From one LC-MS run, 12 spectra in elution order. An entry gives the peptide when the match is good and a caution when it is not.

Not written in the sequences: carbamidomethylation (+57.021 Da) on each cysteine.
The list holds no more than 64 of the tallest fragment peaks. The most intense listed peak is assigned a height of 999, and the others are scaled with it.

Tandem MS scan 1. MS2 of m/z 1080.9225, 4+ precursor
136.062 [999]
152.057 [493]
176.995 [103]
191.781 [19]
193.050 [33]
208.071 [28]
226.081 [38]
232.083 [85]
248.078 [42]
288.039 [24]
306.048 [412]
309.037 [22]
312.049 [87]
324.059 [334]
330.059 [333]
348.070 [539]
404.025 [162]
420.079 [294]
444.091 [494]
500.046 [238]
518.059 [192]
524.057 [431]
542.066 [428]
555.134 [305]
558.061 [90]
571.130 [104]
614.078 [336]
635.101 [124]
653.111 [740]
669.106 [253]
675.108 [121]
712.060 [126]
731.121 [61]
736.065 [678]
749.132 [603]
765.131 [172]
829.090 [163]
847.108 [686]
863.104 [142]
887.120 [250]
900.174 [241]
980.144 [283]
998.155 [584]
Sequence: no reliable match

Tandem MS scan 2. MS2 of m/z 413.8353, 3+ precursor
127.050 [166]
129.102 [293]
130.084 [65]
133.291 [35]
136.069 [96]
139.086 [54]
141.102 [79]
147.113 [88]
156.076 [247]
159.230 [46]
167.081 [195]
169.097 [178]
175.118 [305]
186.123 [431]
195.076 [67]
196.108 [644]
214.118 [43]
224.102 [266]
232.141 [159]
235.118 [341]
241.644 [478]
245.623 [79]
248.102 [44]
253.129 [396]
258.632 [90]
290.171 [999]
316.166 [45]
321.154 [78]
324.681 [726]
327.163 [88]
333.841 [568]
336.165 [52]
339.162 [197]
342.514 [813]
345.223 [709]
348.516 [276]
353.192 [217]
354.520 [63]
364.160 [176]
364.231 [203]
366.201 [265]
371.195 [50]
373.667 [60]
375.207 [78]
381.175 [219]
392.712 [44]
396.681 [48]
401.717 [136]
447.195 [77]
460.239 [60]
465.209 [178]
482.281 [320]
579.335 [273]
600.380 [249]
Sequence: GS[Phospho]PATS[Phospho]PHLGR
Certainty: very likely, 95%
Next best: n/a
Explained peaks:
- y1+ +R, 175.118
- y2+ +G, 232.141
- y3+ +L, 345.223
- y4+ +H, 482.281
- y4++, 241.644
- y5+ +P, 579.335
- y5++, 290.171
- y6++ +S[Phospho], 373.667
- y9+++ +PAT, 339.162
- y6-H3PO4++, 324.681
- y7-H3PO4++, 375.207
- b2-H3PO4+, 127.050
- b3-H3PO4+, 224.102
- p-H3PO4+++, 381.175

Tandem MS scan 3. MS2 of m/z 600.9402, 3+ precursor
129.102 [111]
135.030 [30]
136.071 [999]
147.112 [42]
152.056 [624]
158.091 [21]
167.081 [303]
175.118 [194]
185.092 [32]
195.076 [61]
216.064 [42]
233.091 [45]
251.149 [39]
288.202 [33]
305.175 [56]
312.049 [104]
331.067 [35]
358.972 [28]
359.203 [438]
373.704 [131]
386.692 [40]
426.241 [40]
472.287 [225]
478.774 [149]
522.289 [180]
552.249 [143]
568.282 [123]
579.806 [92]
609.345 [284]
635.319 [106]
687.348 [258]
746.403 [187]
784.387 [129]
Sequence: unassigned

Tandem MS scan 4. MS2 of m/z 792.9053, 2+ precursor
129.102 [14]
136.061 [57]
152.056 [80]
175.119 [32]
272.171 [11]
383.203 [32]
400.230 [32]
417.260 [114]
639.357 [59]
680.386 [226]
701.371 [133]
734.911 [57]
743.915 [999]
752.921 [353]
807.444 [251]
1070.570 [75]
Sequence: LFRPPS[Phospho]PAPAAPGAR
Certainty: very likely, 90%
Next best: n/a
Explained peaks:
- y1+ +R, 175.119
- y4+ +PGA, 400.230
- y7+ +PAA, 639.357
- y9+ +PA, 807.444
- b3+ +LFR, 417.260
- y4-NH3+, 383.203
- y12-H3PO4+, 1070.570
- b6-H3PO4+, 680.386
- p-H3PO4++, 743.915

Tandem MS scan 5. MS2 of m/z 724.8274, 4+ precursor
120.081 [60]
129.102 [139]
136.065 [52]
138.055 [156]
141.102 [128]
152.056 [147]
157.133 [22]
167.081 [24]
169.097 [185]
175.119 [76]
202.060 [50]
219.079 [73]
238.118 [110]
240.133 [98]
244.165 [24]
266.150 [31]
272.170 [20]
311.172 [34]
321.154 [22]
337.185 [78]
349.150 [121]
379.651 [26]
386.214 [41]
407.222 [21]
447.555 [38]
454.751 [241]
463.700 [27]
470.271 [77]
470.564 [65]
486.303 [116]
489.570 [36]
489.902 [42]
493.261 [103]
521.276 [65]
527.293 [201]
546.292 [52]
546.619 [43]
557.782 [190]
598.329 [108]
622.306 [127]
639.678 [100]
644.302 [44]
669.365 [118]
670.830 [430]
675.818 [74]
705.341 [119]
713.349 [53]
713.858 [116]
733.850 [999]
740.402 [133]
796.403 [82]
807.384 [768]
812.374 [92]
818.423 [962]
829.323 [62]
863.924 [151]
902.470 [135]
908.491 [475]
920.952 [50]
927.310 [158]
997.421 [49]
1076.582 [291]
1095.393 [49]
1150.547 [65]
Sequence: AM[Oxidation]KPPGGESSNLFGS[Phospho]PEEATPSSRPNR
Certainty: near certain, 99%
Next best: n/a
Explained peaks:
- y1+ +R, 175.119
- y3+ +PN, 386.214
- y7++, 407.222
- y9++ +AT, 493.261
- y10++ +E, 557.782
- y11++ +E, 622.306
- y12++ +P, 670.830
- y12+++, 447.555
- b2+ +AM[Oxidation], 219.079
- y7-NH3+, 796.403
- y13-H3PO4++, 705.341
- y14-H3PO4++, 733.850
- y15-H3PO4++, 807.384
- y16-H3PO4++, 863.924
- y17-H3PO4++, 920.952
- imm(F), 120.081

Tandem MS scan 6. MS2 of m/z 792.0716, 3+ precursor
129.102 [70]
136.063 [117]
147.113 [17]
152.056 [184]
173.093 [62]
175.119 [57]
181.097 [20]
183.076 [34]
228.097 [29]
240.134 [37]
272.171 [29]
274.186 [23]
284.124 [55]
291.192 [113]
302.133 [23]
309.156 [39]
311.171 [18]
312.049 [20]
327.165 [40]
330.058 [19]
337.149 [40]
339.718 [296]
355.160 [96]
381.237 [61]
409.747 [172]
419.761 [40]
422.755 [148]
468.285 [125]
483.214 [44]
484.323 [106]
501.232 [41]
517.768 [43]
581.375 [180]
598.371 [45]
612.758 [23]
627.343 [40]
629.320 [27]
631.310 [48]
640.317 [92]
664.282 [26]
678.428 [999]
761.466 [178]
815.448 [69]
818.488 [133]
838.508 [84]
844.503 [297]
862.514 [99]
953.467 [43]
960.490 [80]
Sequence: EATAQKPTGSVGSTVTT[Phospho]PPPLVR
Certainty: very likely, 90%
Next best: n/a
Explained peaks:
- y1+ +R, 175.119
- y2+ +V, 274.186
- y4+ +PL, 484.323
- y5+ +P, 581.375
- y5++, 291.192
- y6+ +P, 678.428
- y6++, 339.718
- y8+ +TT[Phospho], 960.490
- b3+ +EAT, 302.133
- b5+ +AQ, 501.232
- b6+ +K, 629.320
- y7-H3PO4+, 761.466
- y7-H3PO4++, 381.237
- y8-H3PO4+, 862.514
- b2-H2O+, 183.076
- b3-H2O+, 284.124
- b4-H2O+, 355.160
- b5-H2O+, 483.214
- b10-H2O+, 953.467
- a2+, 173.093

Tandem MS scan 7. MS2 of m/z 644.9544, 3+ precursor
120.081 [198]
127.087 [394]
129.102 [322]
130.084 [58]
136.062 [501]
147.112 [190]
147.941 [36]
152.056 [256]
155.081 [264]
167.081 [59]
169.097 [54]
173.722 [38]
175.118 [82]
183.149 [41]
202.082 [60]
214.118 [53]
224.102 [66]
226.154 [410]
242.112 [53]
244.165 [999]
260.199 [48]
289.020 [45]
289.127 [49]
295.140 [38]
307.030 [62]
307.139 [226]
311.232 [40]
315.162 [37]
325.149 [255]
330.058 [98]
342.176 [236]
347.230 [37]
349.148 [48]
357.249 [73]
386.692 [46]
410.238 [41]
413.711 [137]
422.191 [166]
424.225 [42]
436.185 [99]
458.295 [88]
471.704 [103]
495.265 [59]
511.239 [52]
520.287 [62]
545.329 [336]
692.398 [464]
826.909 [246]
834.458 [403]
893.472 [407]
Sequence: GPST[Phospho]PKS[Phospho]PGASNFSTLPK
Certainty: very likely, 85%
Next best: GPS[Phospho]TPKS[Phospho]PGASNFSTLPK (long shot, 15%)
Explained peaks, taking the likeliest candidate:
- y1+ +K, 147.112
- y2+ +P, 244.165
- y3+ +L, 357.249
- y4+ +T, 458.295
- y5+ +S, 545.329
- y6+ +F, 692.398
- y8+ +SN, 893.472
- b2+ +GP, 155.081
- b3+ +S, 242.112
- y1-H2O+, 129.102
- y2-H2O+, 226.154
- b3-H2O+, 224.102
- b4-H3PO4+, 325.149
- b9-H3PO4++, 436.185
- b10-H3PO4++, 471.704
- a2+, 127.087
- a3+, 214.118
- int SN, 202.082
- int SNF, 349.148
- imm(F), 120.081

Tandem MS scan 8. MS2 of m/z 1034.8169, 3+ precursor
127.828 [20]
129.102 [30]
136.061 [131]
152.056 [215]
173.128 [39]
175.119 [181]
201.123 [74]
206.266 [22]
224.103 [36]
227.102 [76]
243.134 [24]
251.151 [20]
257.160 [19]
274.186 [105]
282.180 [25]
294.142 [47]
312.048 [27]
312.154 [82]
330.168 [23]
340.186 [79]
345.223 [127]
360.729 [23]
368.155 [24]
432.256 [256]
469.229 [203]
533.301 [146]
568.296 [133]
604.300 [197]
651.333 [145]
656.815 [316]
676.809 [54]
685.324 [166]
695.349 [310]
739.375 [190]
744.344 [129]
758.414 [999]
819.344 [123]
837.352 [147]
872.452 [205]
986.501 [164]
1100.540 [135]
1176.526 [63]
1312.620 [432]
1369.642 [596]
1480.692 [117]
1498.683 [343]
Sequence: no confident match

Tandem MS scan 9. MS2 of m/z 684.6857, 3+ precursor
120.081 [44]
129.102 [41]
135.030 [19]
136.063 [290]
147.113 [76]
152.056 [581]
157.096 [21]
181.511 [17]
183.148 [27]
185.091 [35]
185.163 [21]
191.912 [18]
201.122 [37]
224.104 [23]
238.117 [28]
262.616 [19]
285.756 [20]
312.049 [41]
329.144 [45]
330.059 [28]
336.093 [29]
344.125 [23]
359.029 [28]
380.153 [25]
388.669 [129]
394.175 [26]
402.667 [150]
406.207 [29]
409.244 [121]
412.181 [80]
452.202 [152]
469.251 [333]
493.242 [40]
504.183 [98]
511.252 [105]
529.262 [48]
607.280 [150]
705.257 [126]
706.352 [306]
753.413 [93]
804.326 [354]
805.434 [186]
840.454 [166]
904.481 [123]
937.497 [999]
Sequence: no peptide assigned

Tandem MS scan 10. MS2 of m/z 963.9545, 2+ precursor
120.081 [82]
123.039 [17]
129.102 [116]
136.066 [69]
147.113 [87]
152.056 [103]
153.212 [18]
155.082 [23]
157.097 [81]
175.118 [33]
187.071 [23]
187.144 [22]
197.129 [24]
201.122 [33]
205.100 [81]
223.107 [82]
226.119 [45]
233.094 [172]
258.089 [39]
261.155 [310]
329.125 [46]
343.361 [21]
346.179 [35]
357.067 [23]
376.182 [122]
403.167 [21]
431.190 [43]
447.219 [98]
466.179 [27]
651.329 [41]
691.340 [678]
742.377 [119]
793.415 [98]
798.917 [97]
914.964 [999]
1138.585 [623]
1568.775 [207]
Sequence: TMIIS[Phospho]PERLDPFADGGK
Certainty: near certain, 99%
Next best: n/a
Explained peaks:
- y1+ +K, 147.113
- y3+ +GG, 261.155
- y4+ +D, 376.182
- y5+ +A, 447.219
- y7+ +PF, 691.340
- y12++, 651.329
- b2+ +TM, 233.094
- b3+ +I, 346.179
- y1-H2O+, 129.102
- y14-H3PO4++, 742.377
- y15-H3PO4++, 798.917
- b10-H3PO4+, 1138.585
- b14-H3PO4+, 1568.775
- a2+, 205.100
- p-H3PO4++, 914.964
- int AD, 187.071
- int DPFA, 431.190
- imm(F), 120.081

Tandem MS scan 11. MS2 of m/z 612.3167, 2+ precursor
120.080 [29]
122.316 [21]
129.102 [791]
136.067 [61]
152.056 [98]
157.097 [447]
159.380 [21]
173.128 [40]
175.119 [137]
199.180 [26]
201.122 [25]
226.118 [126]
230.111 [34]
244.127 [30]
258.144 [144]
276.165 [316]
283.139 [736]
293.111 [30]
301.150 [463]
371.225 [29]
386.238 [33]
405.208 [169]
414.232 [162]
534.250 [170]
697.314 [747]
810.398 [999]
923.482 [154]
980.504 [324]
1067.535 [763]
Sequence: KEYIDGLETR
Certainty: toss-up, 60%
Next best: n/a
Explained peaks:
- y1+ +R, 175.119
- y2+ +T, 276.165
- y3+ +E, 405.208
- b2+ +KE, 258.144

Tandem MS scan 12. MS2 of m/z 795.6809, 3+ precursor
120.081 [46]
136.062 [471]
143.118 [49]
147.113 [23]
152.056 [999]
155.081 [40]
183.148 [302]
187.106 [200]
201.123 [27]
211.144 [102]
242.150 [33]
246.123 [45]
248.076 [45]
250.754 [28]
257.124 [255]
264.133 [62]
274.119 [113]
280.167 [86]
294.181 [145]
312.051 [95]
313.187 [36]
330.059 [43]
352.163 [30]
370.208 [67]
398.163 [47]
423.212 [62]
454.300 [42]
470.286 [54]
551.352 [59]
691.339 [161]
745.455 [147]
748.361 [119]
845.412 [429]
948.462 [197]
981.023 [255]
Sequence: SWPLS[Phospho]ISDSDSGLDPGPGAGDFK
Certainty: long shot, 30%
Next best: SWPLSISDSDS[Phospho]GLDPGPGAGDFK (long shot, 20%); SWPLSIS[Phospho]DSDSGLDPGPGAGDFK (long shot, 20%); SWPLSISDS[Phospho]DSGLDPGPGAGDFK (long shot, 20%)
Explained peaks, taking the likeliest candidate:
- y1+ +K, 147.113
- y2+ +F, 294.181
- y7+, 691.339
- y8+ +G, 748.361
- y9+ +P, 845.412
- y9++, 423.212
- b2+ +SW, 274.119
- a2+, 246.123
- int PGAGD, 398.163
- imm(F), 120.081

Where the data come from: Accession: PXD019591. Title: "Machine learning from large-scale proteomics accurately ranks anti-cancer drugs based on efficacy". Species of origin: Homo sapiens. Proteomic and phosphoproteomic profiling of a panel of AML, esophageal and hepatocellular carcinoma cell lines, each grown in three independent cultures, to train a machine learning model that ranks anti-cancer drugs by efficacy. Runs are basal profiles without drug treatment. The sample: material: cancer cell line. The sample was digested using trypsin. MS/MS acquired on Q Exactive Plus.